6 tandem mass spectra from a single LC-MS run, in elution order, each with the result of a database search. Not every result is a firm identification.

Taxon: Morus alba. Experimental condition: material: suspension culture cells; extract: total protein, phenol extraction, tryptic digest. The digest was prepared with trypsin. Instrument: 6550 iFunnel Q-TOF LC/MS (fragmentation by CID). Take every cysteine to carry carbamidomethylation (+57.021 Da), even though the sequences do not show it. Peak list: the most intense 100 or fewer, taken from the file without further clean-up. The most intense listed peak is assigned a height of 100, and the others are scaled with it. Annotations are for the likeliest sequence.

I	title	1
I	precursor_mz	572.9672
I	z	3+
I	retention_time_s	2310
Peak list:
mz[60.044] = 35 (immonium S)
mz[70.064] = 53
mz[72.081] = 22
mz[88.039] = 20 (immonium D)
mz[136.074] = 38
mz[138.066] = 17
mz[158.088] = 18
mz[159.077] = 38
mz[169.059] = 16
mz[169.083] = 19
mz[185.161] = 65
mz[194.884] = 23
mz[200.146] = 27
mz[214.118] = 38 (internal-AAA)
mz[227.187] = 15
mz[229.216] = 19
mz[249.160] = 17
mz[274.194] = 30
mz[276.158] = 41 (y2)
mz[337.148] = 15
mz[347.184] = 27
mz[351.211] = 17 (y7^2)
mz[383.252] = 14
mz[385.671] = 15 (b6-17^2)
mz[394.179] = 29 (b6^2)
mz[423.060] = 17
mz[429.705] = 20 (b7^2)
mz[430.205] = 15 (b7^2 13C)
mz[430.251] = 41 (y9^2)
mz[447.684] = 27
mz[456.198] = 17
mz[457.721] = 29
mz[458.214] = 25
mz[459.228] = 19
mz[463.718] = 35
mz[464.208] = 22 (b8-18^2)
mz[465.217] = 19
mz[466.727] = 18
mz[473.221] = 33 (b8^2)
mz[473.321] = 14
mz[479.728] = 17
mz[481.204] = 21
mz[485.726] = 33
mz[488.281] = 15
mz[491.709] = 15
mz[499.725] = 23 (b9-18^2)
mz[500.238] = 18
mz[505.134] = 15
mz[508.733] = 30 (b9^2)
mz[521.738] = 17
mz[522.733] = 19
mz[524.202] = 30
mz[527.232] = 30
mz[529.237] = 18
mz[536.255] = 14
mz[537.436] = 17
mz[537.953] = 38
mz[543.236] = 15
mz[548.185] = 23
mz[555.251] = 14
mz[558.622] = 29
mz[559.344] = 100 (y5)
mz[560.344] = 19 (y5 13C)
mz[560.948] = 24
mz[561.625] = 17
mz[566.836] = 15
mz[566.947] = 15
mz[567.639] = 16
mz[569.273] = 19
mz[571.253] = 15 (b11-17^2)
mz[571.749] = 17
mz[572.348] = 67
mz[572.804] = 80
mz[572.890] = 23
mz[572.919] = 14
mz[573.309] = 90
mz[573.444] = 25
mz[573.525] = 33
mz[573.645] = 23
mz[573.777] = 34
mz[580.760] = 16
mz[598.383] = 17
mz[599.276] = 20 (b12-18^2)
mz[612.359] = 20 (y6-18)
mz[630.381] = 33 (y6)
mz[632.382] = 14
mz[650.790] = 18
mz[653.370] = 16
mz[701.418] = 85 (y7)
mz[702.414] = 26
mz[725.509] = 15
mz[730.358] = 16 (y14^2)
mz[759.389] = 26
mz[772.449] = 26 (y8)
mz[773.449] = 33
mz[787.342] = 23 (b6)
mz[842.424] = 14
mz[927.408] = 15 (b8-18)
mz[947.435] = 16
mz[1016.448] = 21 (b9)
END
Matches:
#1 KEENK(carb)DASAAAGLLEK - 55%
#2 K(carb)EENKDASAAAGLLEK - 30%
#3 other - 15%
Positional isomers that this scan does not fully resolve.

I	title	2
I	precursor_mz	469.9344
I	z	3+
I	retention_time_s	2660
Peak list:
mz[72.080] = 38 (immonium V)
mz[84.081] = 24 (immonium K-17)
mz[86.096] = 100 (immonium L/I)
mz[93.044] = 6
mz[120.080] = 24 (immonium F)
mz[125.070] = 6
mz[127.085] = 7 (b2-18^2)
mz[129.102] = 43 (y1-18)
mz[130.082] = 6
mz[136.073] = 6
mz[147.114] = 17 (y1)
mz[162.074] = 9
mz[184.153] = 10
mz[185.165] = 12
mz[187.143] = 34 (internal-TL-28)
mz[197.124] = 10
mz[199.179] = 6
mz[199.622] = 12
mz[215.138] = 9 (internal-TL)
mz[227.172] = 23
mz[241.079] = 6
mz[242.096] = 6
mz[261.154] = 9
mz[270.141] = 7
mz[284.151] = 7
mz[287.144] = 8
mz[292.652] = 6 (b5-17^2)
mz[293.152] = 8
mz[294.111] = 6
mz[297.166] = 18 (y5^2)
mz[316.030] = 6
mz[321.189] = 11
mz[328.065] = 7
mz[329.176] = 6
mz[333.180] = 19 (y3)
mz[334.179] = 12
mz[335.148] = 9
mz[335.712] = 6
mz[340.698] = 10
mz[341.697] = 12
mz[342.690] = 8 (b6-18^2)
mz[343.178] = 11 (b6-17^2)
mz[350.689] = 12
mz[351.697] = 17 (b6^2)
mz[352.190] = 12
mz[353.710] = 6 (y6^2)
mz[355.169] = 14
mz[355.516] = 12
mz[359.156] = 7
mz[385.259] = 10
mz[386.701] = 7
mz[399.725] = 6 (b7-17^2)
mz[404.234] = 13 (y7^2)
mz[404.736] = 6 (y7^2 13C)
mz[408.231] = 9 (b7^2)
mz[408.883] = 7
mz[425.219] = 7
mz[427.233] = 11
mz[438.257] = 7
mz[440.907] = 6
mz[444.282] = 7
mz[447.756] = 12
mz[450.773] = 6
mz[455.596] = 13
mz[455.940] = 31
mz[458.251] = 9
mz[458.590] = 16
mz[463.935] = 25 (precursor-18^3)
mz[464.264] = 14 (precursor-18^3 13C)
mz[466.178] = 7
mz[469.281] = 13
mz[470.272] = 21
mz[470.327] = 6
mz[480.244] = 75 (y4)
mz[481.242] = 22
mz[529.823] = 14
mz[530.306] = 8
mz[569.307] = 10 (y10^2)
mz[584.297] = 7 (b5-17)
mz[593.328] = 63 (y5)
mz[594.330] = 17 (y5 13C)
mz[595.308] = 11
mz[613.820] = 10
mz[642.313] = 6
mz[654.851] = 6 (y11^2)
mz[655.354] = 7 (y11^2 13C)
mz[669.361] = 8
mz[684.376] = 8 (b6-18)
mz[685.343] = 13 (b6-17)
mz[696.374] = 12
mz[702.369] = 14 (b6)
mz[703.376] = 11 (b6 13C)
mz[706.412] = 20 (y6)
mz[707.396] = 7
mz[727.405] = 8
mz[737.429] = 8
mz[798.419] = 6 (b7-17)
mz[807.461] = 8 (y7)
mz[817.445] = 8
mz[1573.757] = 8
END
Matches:
#1 VK(carb)DSKTLLFGEK - 40%
#2 VKDSK(carb)TLLFGEK - 35%
#3 (carb)-VKDSKTLLFGEK - 15%
Positional isomers that this scan does not fully resolve.

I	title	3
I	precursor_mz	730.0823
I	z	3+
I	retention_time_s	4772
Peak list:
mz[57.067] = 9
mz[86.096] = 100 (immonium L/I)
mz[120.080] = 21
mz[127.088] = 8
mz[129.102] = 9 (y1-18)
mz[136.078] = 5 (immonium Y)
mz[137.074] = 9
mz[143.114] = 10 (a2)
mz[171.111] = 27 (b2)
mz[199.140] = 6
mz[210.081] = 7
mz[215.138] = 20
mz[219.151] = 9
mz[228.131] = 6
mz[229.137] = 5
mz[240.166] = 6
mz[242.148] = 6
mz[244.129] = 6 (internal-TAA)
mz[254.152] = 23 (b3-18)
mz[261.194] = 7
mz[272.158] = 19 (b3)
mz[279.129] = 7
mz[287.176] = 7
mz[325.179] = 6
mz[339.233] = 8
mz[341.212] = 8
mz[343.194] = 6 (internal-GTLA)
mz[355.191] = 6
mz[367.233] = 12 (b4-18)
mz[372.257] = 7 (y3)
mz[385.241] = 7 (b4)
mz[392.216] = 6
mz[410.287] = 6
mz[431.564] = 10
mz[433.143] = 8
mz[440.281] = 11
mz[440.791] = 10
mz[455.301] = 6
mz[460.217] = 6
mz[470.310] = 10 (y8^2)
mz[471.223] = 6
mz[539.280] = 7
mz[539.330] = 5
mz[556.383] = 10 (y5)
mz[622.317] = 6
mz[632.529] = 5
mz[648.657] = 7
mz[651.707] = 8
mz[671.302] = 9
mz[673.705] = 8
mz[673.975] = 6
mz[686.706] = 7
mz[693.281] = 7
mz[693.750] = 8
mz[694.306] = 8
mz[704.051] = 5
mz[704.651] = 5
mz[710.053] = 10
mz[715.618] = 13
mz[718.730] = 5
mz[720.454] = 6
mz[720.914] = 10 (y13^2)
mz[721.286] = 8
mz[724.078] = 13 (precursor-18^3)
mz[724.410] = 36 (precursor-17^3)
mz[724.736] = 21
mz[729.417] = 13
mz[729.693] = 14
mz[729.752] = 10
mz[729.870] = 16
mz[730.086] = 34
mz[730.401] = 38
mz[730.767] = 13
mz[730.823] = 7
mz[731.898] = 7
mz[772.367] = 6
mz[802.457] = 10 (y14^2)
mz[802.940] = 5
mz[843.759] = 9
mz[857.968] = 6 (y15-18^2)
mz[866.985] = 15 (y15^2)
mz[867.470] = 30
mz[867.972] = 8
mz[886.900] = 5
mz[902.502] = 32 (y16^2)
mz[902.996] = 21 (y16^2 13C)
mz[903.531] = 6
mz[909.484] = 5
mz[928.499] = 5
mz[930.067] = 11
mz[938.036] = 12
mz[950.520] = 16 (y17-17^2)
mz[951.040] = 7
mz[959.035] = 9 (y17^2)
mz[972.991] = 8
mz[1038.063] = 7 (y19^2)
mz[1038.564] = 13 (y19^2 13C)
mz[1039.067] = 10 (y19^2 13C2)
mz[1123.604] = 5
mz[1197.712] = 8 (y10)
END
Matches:
#1 IGTLAEYTAAEEK(carb)VLALKPK - 80%
#2 other - 20%

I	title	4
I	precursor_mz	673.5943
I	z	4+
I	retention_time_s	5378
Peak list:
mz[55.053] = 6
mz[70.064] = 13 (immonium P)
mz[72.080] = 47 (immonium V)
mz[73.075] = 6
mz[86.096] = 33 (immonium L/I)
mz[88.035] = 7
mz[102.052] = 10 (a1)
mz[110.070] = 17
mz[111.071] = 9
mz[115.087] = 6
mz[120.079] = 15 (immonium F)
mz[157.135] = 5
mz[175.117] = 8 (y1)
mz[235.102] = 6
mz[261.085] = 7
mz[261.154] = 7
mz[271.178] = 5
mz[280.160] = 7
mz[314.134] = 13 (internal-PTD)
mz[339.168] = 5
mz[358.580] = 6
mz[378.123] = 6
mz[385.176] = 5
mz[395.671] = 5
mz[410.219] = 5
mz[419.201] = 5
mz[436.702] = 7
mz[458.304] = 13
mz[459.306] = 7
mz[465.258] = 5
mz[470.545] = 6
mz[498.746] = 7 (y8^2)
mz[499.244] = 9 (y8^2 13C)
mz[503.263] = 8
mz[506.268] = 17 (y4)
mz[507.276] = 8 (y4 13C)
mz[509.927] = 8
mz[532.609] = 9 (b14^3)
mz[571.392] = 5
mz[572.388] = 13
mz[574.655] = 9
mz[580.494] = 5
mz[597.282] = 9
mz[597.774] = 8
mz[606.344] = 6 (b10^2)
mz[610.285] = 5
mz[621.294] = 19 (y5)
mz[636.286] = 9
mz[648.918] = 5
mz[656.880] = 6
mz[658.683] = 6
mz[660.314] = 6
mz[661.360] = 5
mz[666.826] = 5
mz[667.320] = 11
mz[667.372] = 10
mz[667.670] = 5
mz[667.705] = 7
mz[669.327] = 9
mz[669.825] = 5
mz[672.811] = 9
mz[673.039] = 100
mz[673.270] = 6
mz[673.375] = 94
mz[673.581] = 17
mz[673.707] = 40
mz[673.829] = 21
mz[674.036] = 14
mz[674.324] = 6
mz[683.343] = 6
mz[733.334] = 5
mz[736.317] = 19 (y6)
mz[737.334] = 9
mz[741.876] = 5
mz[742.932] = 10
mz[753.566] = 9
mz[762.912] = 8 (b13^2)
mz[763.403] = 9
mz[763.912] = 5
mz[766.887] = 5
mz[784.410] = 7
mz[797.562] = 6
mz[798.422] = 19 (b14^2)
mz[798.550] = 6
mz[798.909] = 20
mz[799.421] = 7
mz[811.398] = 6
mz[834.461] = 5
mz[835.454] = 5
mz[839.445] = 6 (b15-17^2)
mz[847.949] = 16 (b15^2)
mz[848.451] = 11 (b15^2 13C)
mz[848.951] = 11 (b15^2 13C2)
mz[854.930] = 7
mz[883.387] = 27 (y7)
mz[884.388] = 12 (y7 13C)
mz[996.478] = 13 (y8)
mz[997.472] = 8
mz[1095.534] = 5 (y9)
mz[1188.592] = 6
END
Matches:
#1 ERKDEDLLVLPTDAVLFDDPSFR picked at isotope +1 - 90%
Mods: none | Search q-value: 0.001

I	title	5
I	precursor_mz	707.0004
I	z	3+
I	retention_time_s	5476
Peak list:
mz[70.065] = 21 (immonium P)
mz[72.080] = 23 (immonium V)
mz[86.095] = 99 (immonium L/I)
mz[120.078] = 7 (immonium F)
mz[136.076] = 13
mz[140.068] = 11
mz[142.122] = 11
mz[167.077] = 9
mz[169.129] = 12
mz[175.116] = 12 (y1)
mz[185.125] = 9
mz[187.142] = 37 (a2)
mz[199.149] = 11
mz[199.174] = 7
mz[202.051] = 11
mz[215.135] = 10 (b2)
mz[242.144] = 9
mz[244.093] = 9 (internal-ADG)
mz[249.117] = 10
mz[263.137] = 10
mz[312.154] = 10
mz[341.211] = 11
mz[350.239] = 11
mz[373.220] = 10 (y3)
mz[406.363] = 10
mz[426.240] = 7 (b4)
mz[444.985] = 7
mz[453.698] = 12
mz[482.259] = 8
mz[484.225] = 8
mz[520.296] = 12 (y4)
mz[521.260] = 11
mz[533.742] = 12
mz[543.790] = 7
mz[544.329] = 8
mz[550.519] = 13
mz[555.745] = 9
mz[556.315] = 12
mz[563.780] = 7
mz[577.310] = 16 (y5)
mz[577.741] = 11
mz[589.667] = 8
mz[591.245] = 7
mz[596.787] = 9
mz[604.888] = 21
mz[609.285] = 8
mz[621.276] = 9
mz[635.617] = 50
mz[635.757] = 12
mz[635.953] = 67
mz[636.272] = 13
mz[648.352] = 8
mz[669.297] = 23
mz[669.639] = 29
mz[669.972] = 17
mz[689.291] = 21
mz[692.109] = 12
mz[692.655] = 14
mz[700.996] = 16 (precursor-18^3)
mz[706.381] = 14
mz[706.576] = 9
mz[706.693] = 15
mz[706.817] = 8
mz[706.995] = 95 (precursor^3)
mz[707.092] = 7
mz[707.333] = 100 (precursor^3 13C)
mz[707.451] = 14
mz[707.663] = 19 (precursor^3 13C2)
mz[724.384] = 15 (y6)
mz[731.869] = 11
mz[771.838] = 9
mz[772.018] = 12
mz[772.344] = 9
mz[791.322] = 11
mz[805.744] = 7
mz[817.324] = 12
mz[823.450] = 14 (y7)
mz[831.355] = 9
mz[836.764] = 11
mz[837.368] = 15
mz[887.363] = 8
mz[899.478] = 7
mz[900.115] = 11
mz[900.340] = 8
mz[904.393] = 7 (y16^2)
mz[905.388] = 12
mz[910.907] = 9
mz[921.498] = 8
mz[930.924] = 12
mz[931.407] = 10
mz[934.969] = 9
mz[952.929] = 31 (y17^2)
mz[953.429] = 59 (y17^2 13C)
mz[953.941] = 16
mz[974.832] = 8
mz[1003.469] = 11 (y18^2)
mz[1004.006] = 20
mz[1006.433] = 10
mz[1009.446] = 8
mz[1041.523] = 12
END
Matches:
#1 ITPNELAEADGFVFGFPTR plus a calcium ion in place of two protons (+37.947 Da), site not determined - 75%
#2 other - 25%

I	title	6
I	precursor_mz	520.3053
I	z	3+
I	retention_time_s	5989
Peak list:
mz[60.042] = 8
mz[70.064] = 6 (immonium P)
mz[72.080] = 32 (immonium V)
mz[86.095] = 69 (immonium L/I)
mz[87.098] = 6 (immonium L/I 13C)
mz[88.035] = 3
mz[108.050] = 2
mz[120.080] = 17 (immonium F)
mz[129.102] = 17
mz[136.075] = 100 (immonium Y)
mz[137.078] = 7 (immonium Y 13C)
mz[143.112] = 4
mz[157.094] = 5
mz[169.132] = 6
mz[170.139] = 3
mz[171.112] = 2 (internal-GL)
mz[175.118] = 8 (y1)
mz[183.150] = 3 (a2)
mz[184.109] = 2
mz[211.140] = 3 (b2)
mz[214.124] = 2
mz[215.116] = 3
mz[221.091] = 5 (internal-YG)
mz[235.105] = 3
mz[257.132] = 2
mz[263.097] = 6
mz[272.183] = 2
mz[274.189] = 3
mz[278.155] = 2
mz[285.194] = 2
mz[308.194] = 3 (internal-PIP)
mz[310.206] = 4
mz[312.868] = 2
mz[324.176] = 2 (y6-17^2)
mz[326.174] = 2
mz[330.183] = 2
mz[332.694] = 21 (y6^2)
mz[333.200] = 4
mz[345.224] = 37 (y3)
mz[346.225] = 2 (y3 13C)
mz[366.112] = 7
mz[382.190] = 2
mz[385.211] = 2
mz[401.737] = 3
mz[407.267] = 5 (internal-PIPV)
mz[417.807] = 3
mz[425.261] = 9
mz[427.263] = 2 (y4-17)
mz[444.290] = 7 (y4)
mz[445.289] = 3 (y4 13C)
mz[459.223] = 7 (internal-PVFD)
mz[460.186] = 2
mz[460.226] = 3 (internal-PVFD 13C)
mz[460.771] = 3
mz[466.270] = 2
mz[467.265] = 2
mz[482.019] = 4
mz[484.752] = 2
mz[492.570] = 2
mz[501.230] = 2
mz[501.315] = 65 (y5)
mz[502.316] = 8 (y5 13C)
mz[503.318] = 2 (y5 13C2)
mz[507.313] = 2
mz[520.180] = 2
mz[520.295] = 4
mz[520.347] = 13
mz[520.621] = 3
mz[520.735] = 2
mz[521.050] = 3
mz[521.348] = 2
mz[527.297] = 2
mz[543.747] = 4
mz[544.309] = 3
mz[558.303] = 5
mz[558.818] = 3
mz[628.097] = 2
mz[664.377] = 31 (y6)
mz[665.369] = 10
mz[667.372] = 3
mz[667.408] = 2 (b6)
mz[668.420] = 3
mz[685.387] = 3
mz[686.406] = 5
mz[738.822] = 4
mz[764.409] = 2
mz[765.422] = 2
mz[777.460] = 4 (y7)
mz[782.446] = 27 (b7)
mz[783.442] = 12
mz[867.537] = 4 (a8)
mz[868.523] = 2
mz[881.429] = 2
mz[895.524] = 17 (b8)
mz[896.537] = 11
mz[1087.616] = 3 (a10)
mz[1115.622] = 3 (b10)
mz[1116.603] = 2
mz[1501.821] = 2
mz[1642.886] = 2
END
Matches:
#1 IPIPVFDLYGVGLR - 99%
Mods: none | Precursor error: +1.4 ppm | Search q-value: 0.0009